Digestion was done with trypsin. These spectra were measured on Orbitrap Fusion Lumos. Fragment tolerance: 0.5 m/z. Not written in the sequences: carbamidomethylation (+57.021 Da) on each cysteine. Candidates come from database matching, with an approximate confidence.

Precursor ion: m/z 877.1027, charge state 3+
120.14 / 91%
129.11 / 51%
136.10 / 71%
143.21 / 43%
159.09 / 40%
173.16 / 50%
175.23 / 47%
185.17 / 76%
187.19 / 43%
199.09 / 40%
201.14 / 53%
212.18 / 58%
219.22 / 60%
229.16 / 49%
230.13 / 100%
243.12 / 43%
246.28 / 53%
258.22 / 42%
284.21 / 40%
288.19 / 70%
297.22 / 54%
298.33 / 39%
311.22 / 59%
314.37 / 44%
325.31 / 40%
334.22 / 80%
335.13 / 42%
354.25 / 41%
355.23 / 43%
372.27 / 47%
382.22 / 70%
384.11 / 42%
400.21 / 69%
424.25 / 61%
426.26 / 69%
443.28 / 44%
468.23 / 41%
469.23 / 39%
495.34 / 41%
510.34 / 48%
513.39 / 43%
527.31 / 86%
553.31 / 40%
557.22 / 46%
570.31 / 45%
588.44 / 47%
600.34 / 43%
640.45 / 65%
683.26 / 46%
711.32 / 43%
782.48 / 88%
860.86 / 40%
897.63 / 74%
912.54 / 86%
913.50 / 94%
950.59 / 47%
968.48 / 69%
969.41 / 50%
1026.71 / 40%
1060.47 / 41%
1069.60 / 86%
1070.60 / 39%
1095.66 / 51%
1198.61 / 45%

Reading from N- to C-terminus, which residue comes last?
Arginine, R.

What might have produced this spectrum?
AASIGIAM[Oxidation]GSGTDVALETADAALTHNR
Match probability: 0.99
Also possible: -

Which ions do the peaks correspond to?
175.23 -> y1, 426.26 -> y3, 527.31 -> y4, 640.45 -> y5, 711.32 -> y6, 782.48 -> y7, 897.63 -> y8, 968.48 -> y9, 1069.60 -> y10, 1198.61 -> y11, 143.21 -> b2, 230.13 -> b3, 400.21 -> b5, 513.39 -> b6, 969.41 -> y9 isotope, 1070.60 -> y10 isotope

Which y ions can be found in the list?
y1, y3, y4, y5, y6, y7, y8, y9, y10 and y11.

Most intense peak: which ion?
For m/z 230.13, the assignment is b3: the first 3 residues (AAS), charge 1+.

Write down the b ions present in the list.
b2, b3, b5 and b6.

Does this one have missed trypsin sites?
No site was missed.